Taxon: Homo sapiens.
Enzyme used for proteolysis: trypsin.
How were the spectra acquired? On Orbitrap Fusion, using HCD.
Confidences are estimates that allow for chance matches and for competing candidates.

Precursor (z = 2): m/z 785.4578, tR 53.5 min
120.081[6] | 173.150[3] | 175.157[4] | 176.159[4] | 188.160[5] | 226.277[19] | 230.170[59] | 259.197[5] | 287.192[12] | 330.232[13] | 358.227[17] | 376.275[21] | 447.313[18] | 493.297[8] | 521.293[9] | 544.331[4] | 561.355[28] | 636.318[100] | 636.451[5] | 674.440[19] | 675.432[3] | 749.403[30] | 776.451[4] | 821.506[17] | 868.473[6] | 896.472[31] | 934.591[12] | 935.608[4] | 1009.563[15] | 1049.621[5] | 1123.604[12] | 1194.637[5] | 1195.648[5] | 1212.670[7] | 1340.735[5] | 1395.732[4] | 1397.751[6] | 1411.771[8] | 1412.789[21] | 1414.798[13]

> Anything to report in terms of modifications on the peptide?
The answer is yes: a TMT 6/10/11-plex tag on the N-terminus and a TMT 6/10/11-plex tag on K10.

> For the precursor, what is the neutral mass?
It is 1568.901 Da, since (m/z − 1.00728) × 2 gives that value.

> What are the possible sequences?
[TMT6plex]-GAYDIFLNAK[TMT6plex] (near certain, 99%)

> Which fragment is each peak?
y1 (376.275) | y2 (447.313) | y3 (561.355) | y4 (674.440) | y5 (821.506) | y6 (934.591) | y7 (1049.621) | y8 (1212.670) | b1 (287.192) | b2 (358.227) | b3 (521.293) | b4 (636.318) | b5 (749.403) | b6 (896.472) | b7 (1009.563) | b8 (1123.604) | b9 (1194.637) | y3-17 (544.331) | y8-17 (1195.648) | a1 (259.197) | a2 (330.232) | a3 (493.297) | a6 (868.473) | p-18(2+) (776.451) | F immonium (120.081) | cleaved tag (230.170)

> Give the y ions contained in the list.
y1, y2, y3, y4, y5, y6, y7 and y8.

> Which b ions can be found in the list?
b1, b2, b3, b4, b5, b6, b7, b8 and b9.

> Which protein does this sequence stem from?
Leucine-rich PPR motif-containing protein, mitochondrial (LRPPRC, P42704), residues 1050 to 1059.